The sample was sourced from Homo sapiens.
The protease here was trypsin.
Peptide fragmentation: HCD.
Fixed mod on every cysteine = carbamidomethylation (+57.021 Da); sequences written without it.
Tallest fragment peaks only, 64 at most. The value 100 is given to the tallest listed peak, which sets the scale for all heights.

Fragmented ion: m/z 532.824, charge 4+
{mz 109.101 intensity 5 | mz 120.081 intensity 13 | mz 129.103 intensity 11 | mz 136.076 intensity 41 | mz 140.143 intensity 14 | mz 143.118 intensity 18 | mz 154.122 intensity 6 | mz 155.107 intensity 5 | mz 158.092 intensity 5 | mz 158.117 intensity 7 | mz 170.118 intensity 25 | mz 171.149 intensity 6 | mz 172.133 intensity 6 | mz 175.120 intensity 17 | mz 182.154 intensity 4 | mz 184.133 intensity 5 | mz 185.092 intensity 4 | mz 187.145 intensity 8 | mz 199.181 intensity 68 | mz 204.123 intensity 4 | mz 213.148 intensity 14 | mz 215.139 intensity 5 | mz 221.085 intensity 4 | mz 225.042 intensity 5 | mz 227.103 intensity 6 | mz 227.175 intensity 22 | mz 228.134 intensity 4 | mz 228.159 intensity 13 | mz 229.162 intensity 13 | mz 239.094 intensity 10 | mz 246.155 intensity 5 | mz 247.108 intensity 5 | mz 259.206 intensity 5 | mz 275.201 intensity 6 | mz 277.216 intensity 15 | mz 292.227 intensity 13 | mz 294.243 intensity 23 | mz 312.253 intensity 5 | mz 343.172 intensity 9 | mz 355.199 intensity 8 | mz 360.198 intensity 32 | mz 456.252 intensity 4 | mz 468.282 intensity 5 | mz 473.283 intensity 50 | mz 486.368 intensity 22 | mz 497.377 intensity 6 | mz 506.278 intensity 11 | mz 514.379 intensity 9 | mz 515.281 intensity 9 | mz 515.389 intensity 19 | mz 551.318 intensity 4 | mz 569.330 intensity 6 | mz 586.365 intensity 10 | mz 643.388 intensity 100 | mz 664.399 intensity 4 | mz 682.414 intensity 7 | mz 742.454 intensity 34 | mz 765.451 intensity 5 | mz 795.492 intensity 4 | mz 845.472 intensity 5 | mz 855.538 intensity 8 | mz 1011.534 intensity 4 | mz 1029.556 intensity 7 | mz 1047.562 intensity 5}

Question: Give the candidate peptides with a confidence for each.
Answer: LLPEKLTIYTTLVGLLNAR [very strong]

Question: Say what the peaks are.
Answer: 643.388 y6 | 199.181 a2 | 473.283 y4 | 136.076 immonium Y | 742.454 y7 | 360.198 y3 | 227.175 b2 | 175.120 y1 | 586.365 y5 | 343.172 y3-NH3 | 355.199 int(PEK) | 187.145 int(LT-CO) | 855.538 y8 | 682.414 int(PEKLTI) | 227.103 int(PE) | 569.330 int(PEKLT) | 246.155 y2 | 158.092 y1-NH3 | 215.139 int(LT) | 468.282 int(LPEK) | 765.451 y14-H2O++ | 456.252 y4-NH3 | 795.492 b7 | 228.134 int(LN)

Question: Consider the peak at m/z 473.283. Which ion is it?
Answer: Peak m/z 473.283 -> y4: the last 4 residues (LNAR), charge 1+.